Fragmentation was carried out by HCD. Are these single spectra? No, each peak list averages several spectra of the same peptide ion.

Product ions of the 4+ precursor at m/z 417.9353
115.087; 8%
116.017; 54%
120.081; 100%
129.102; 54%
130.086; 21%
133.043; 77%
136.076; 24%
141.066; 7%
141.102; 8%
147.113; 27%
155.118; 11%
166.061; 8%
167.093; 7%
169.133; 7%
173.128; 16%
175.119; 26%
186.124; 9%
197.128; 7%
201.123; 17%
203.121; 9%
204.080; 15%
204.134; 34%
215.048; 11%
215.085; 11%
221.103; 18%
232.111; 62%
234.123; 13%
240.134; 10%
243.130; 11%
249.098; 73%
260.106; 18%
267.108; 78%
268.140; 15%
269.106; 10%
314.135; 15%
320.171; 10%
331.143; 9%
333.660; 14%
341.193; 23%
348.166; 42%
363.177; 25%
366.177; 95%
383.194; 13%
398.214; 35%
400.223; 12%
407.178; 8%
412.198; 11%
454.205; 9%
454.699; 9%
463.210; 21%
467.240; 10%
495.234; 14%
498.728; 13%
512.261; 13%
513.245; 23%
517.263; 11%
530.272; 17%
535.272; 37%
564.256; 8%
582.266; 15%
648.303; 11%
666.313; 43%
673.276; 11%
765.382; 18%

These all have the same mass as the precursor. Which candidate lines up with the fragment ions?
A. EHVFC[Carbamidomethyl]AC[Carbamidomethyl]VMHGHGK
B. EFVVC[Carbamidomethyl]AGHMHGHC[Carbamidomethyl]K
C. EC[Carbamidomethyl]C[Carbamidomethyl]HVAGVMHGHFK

It's A: EHVFC[Carbamidomethyl]AC[Carbamidomethyl]VMHGHGK.

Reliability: almost certain
Ion assignments:
120.081 → immonium F
366.177 → b3
267.108 → b2
133.043 → immonium C(cam)
249.098 → b2-H2O
232.111 → C[Carbamidomethyl]V-CO internal
129.102 → y1-H2O
666.313 → y6
348.166 → b3-H2O
535.272 → y5
398.214 → y4
204.134 → y2
147.113 → y1
513.245 → b4
341.193 → y3
130.086 → y1-NH3
463.210 → y8^2+
765.382 → y7
260.106 → C[Carbamidomethyl]V internal
268.140 → y5^2+
495.234 → b4-H2O
333.660 → y6^2+
383.194 → y7^2+
498.728 → y9^2+
673.276 → b5
269.106 → MH internal
186.124 → y2-H2O
454.699 → y8-NH3^2+
331.143 → AC[Carbamidomethyl]V internal
407.178 → VFC[Carbamidomethyl] internal